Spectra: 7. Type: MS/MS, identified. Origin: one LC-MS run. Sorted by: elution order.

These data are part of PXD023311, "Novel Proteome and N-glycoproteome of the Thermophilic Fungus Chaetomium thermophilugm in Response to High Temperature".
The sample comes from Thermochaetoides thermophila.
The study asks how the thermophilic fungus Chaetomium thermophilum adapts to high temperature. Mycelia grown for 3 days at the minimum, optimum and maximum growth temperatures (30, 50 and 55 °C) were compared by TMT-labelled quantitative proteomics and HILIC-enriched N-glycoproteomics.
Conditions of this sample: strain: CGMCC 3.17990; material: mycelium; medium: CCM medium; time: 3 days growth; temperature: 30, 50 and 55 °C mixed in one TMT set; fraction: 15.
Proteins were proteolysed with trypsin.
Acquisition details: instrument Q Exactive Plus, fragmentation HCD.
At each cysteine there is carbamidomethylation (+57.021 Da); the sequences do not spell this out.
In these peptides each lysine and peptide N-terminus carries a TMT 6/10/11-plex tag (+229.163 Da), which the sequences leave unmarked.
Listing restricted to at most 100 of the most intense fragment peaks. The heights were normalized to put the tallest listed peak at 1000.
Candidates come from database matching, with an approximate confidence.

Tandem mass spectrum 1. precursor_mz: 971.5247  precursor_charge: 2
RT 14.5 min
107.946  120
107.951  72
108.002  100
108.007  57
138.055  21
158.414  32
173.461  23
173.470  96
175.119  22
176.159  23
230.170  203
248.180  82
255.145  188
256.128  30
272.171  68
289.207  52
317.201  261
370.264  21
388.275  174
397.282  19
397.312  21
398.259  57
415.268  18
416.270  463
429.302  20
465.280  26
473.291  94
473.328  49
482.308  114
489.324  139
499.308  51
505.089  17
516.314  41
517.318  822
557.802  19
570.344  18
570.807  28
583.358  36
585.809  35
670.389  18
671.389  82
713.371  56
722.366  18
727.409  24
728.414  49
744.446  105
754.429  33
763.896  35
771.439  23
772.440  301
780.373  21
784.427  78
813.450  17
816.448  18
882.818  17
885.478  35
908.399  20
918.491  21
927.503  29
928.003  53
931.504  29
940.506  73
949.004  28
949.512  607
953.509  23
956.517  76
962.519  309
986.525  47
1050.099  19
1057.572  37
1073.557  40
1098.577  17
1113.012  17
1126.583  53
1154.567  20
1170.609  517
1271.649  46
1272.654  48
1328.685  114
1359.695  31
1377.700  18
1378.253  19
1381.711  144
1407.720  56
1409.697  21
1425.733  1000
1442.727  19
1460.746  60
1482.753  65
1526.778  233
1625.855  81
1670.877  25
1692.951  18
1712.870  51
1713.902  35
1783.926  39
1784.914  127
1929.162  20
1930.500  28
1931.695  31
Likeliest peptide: SVTPGTPSTTGGSTPIPR
Match probability: 0.99
PTMs: only the fixed ones
Calculated mass: 1941.0370 Da
Error: -1.1 ppm
Protein's organism: Chaetomium thermophilum
Fragment assignments: 175.12 -> y1, 272.17 -> y2, 482.31 -> y4, 583.36 -> y5, 670.39 -> y6, 727.41 -> y7, 784.43 -> y8, 885.48 -> y9, 986.53 -> y10, 1073.56 -> y11, 1170.61 -> y12, 585.81 -> y12++, 1271.65 -> y13, 1328.69 -> y14, 1425.73 -> y15, 713.37 -> y15++, 1526.78 -> y16, 763.90 -> y16++, 1625.86 -> y17, 317.20 -> b1, 416.27 -> b2, 517.32 -> b3, 671.39 -> b5, 772.44 -> b6, 956.52 -> b8, 1057.57 -> b9, 1272.65 -> b12, 1359.70 -> b13, 1460.75 -> b14, 1670.88 -> b16, 255.15 -> y2-NH3, 465.28 -> y4-NH3, 1407.72 -> y15-H2O, 398.26 -> b2-H2O, 499.31 -> b3-H2O, 754.43 -> b6-H2O, 1442.73 -> b14-H2O, 289.21 -> a1, 388.28 -> a2, 489.32 -> a3, 744.45 -> a6, 962.52 -> p-H2O++, 256.13 -> internal TPG, 230.17 -> intact tag

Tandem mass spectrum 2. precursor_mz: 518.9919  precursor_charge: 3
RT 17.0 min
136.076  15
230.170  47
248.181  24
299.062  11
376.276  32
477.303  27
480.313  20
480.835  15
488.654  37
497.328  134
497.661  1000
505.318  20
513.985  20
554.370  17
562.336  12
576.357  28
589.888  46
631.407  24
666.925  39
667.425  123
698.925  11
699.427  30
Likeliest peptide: M(+15.99)AFGGLKK
Match probability: 0.90
PTMs: oxidation on M1
Calculated mass: 1553.9572 Da
Error: -2.1 ppm
Protein's organism: Chaetomium thermophilum
Fragment assignments: 376.28 -> y1, 480.84 -> y5++, 554.37 -> y6++, 589.89 -> y7++, 497.66 -> p-CH4SO+++, 230.17 -> intact tag

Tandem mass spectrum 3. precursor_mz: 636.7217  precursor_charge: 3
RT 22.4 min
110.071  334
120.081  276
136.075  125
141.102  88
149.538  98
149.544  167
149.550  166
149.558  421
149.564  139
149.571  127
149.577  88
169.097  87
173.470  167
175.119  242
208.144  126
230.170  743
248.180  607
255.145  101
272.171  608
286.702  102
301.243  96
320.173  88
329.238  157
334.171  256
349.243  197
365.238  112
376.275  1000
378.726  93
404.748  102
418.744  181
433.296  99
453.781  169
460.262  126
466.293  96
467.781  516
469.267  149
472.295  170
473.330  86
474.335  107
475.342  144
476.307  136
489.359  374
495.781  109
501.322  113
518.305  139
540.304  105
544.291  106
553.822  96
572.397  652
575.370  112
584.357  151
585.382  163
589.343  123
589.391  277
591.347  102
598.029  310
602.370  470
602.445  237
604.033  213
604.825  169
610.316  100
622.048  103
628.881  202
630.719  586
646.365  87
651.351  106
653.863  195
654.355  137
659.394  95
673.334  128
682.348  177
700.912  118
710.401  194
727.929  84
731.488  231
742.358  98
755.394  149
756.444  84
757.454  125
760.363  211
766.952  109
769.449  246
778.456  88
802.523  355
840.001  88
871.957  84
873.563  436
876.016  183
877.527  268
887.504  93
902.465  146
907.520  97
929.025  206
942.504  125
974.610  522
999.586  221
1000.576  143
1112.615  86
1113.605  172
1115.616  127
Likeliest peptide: AALGLPADPAAELLK
Match probability: 0.90
PTMs: only the fixed ones
Calculated mass: 1907.1497 Da
Error: -3.4 ppm
Protein's organism: Chaetomium thermophilum
Fragment assignments: 376.28 -> y1, 489.36 -> y2, 602.45 -> y3, 731.49 -> y4, 802.52 -> y5, 873.56 -> y6, 630.72 -> p-H2O+++, 230.17 -> intact tag

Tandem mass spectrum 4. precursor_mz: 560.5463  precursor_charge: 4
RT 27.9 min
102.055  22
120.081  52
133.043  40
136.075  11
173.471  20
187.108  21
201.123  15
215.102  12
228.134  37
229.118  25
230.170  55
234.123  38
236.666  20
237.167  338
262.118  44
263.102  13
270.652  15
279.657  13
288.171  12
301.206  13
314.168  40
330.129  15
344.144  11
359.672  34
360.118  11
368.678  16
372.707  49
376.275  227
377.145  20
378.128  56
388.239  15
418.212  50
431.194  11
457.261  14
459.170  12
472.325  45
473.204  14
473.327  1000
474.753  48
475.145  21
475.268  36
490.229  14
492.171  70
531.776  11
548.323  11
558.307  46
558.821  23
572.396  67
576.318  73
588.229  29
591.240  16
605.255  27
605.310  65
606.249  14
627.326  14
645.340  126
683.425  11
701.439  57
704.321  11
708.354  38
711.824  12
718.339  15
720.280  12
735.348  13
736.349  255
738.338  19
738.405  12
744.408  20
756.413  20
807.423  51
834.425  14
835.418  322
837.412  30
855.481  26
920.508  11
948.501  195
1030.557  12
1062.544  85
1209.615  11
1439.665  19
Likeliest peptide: ASSTCVLNFDDVEVPK
Match probability: 0.99
PTMs: only the fixed ones
Calculated mass: 2238.1608 Da
Error: -2.1 ppm
Protein's organism: Chaetomium thermophilum
Fragment assignments: 376.28 -> y1, 473.33 -> y2, 237.17 -> y2++, 572.40 -> y3, 701.44 -> y4, 1030.56 -> y7, 301.21 -> b1, 388.24 -> b2, 475.27 -> b3, 576.32 -> b4, 736.35 -> b5, 835.42 -> b6, 948.50 -> b7, 1062.54 -> b8, 1209.62 -> b9, 1439.67 -> b11, 683.43 -> y4-H2O, 457.26 -> b3-H2O, 558.31 -> b4-H2O, 718.34 -> b5-H2O, 548.32 -> a4, 708.35 -> a5, 807.42 -> a6, 920.51 -> a7, 187.11 -> internal DV-CO, 201.12 -> internal VE-CO, 215.10 -> internal DV, 228.13 -> internal LN, 229.12 -> internal VE, 234.12 -> internal NF-CO, 262.12 -> internal NF, 263.10 -> internal FD, 330.13 -> internal DDV, 344.14 -> internal DVE, 377.15 -> internal NFD, 378.13 -> internal FDD, 459.17 -> internal DDVE, 490.23 -> internal LNFD, 492.17 -> internal NFDD, 102.06 -> imm E, 120.08 -> imm F, 133.04 -> imm C(cam), 230.17 -> intact tag

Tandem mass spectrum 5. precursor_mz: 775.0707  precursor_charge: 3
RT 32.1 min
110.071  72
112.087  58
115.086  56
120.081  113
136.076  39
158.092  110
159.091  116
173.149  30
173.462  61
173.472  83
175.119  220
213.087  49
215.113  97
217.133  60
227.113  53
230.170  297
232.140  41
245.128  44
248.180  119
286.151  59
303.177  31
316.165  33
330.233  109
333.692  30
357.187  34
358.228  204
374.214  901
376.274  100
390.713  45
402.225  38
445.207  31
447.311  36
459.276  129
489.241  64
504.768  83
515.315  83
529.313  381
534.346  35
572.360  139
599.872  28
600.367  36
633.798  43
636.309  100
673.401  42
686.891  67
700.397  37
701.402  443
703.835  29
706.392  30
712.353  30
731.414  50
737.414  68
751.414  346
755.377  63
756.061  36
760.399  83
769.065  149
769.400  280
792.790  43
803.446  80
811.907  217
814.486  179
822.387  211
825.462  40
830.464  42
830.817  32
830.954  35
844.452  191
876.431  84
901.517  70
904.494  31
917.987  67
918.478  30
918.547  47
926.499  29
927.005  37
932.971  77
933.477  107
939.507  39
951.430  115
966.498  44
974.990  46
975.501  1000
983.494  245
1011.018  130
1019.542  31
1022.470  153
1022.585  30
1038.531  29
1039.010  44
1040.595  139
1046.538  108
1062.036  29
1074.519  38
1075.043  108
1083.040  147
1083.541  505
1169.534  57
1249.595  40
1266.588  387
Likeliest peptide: QTIEISRPFAEWFDAAGR
Match probability: 0.99
PTMs: only the fixed ones
Calculated mass: 2322.1960 Da
Error: -2.5 ppm
Protein's organism: Chaetomium thermophilum
Fragment assignments: 175.12 -> y1, 232.14 -> y2, 303.18 -> y3, 374.21 -> y4, 489.24 -> y5, 636.31 -> y6, 822.39 -> y7, 951.43 -> y8, 1022.47 -> y9, 1169.53 -> y10, 1266.59 -> y11, 633.80 -> y11++, 811.91 -> y14++, 876.43 -> y15++, 932.97 -> y16++, 983.49 -> y17++, 358.23 -> b1, 459.28 -> b2, 572.36 -> b3, 701.40 -> b4, 814.49 -> b5, 901.52 -> b6, 529.31 -> b7++, 686.89 -> b10++, 751.41 -> b11++, 844.45 -> b12++, 917.99 -> b13++, 975.50 -> b14++, 1011.02 -> b15++, 1046.54 -> b16++, 1075.04 -> b17++, 158.09 -> y1-NH3, 215.11 -> y2-NH3, 286.15 -> y3-NH3, 357.19 -> y4-NH3, 1040.60 -> b7-NH3, 966.50 -> b14-H2O++, 330.23 -> a1, 769.07 -> p-H2O+++, 769.40 -> p-NH3+++, 217.13 -> internal PF-CO, 245.13 -> internal PF, 316.17 -> internal PFA, 445.21 -> internal PFAE, 112.09 -> imm R-NH3, 120.08 -> imm F, 159.09 -> imm W, 230.17 -> intact tag, 933.48 -> y16++ isotope

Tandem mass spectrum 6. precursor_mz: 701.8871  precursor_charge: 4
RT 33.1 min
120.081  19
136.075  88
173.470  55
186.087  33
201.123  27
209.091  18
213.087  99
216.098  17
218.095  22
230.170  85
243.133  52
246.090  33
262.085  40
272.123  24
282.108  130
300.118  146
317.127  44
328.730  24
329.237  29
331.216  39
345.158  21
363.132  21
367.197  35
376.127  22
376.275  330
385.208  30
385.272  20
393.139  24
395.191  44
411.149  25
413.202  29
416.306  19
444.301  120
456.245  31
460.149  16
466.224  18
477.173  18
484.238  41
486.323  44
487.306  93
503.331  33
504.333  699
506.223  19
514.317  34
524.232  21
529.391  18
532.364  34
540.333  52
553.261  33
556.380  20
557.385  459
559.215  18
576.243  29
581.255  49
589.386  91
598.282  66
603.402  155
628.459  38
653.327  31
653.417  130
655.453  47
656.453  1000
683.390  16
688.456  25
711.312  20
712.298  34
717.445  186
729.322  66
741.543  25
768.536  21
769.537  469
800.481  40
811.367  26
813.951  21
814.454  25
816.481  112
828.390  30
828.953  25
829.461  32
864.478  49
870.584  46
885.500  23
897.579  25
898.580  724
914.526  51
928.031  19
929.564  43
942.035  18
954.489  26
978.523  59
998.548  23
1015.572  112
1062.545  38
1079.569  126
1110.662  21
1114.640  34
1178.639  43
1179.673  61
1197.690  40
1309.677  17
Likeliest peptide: TILVIEPDSLANMVTNM(+15.99)NVQK
Match probability: 0.99
PTMs: oxidation on M17
Calculated mass: 2803.5229 Da
Error: -1.3 ppm
Protein's organism: Chaetomium thermophilum
Fragment assignments: 376.28 -> y1, 504.33 -> y2, 603.40 -> y3, 717.45 -> y4, 864.48 -> y5, 978.52 -> y6, 1079.57 -> y7, 1178.64 -> y8, 1309.68 -> y9, 331.22 -> b1, 444.30 -> b2, 557.39 -> b3, 656.45 -> b4, 769.54 -> b5, 898.58 -> b6, 1110.66 -> b8, 1197.69 -> b9, 486.32 -> y2-H2O, 487.31 -> y2-NH3, 800.48 -> y5-CH4SO, 914.53 -> y6-CH4SO, 1015.57 -> y7-CH4SO, 1062.55 -> y7-NH3, 1114.64 -> y8-CH4SO, 1179.67 -> b9-H2O, 416.31 -> a2, 529.39 -> a3, 628.46 -> a4, 741.54 -> a5, 870.58 -> a6, 186.09 -> internal AN, 201.12 -> internal SL, 213.09 -> internal PD, 216.10 -> internal TN, 218.10 -> internal NM-CO, 243.13 -> internal IE, 246.09 -> internal NM, 262.09 -> internal NM(+15.99), 282.11 -> internal PDS-H2O, 300.12 -> internal PDS, 317.13 -> internal ANM, 345.16 -> internal NMV, 363.13 -> internal TNM(+15.99), 376.13 -> internal NM(+15.99)N, 413.20 -> internal PDSL, 477.17 -> internal TNM(+15.99)N, 484.24 -> internal PDSLA, 598.28 -> internal PDSLAN, 230.17 -> intact tag

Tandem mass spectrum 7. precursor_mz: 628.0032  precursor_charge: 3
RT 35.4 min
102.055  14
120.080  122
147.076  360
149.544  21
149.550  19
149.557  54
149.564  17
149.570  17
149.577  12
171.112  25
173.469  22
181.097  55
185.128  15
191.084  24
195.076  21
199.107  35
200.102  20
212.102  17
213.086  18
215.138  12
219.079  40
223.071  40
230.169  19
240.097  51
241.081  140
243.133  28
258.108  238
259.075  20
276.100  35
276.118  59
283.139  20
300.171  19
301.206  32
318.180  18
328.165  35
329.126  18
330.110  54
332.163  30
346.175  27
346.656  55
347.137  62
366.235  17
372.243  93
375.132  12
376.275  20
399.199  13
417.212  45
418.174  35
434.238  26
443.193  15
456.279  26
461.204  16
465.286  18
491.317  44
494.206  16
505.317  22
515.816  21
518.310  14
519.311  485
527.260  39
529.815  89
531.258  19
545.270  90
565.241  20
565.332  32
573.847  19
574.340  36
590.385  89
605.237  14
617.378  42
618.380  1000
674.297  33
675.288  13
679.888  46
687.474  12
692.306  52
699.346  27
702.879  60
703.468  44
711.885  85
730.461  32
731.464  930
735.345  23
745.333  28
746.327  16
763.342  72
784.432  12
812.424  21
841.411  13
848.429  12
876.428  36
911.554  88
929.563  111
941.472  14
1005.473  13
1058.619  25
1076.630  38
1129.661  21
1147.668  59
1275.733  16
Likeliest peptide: AAFVLPTFAQM(+15.99)ALEQ
Match probability: 0.99
PTMs: oxidation on M11
Calculated mass: 1880.9909 Da
Error: -1.7 ppm
Protein's organism: Chaetomium thermophilum
Fragment assignments: 147.08 -> y1, 276.12 -> y2, 301.21 -> b1, 372.24 -> b2, 519.31 -> b3, 618.38 -> b4, 731.46 -> b5, 929.56 -> b7, 1076.63 -> b8, 1147.67 -> b9, 1275.73 -> b10, 258.11 -> y2-H2O, 911.55 -> b7-H2O, 1058.62 -> b8-H2O, 1129.66 -> b9-H2O, 491.32 -> a3, 590.39 -> a4, 703.47 -> a5, 171.11 -> internal PT-CO, 181.10 -> internal PT-H2O, 185.13 -> internal AL, 191.08 -> internal M(+15.99)A-CO, 199.11 -> internal PT, 200.10 -> internal AQ, 215.14 -> internal LE-CO, 219.08 -> internal M(+15.99)A, 243.13 -> internal LE, 276.10 -> internal QM(+15.99), 318.18 -> internal AFV, 328.17 -> internal PTF-H2O, 332.16 -> internal M(+15.99)AL, 346.18 -> internal PTF, 347.14 -> internal AQM(+15.99), 417.21 -> internal PTFA, 418.17 -> internal AQM(+15.99)A, 461.20 -> internal M(+15.99)ALE, 494.21 -> internal FAQM(+15.99), 545.27 -> internal PTFAQ, 692.31 -> internal PTFAQM(+15.99), 102.06 -> imm E, 120.08 -> imm F, 230.17 -> intact tag